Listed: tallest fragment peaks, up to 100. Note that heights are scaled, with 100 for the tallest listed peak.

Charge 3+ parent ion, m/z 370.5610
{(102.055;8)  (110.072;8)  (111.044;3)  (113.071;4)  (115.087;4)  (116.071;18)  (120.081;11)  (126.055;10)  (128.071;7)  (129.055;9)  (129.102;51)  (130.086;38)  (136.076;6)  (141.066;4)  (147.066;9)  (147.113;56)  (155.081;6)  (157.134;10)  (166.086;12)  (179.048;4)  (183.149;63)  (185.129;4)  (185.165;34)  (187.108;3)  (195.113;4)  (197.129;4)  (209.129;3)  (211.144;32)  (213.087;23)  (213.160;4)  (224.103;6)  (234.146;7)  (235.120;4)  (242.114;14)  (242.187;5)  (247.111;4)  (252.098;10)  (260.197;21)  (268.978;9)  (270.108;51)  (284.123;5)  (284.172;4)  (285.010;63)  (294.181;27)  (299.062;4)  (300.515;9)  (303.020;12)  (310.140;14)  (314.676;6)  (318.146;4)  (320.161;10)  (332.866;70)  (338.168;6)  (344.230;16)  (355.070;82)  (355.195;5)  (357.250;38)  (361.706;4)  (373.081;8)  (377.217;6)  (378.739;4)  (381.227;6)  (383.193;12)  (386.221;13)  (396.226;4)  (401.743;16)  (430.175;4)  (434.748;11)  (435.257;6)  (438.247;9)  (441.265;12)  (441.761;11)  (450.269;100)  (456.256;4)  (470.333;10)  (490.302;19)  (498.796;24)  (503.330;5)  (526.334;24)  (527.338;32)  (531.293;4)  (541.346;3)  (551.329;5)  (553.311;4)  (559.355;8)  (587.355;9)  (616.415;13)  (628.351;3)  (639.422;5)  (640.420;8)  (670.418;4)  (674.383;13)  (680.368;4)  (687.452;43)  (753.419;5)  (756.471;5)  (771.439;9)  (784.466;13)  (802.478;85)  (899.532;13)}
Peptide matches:
* LPPN[Deamidated]ALRISK, 0.99
Calculated monoisotopic mass: 1108.6604 Da
Explained intensity: 45%
Protein match: Enoyl-CoA delta isomerase 2 (ECI2, O75521)
Position in protein: 340-349
Protein's organism: Homo sapiens
Fragment annotation: {"129.102": "y1-H2O", "130.086": "y1-NH3", "147.113": "y1", "183.149": "a2", "211.144": "b2", "234.146": "y2", "284.123": "int. PN[Deamidated]A", "300.515": "y8³⁺", "310.140": "int. PPN[Deamidated]", "332.866": "y9³⁺", "344.230": "y6²⁺", "401.743": "y7²⁺", "441.265": "y8-H2O²⁺", "441.761": "y8-NH3²⁺", "450.269": "y8²⁺", "456.256": "int. N[Deamidated]ALR", "498.796": "y9²⁺", "503.330": "y4", "553.311": "int. PN[Deamidated]ALR", "616.415": "y5", "670.418": "y6-NH3", "687.452": "y6", "784.466": "y7-H2O", "802.478": "y7", "899.532": "y8"}

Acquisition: Sample source (organism): Homo sapiens. Conditions of this sample: method: Q Exactive, LC-MS/MS. enzyme=trypsin. Precursors were fragmented using HCD.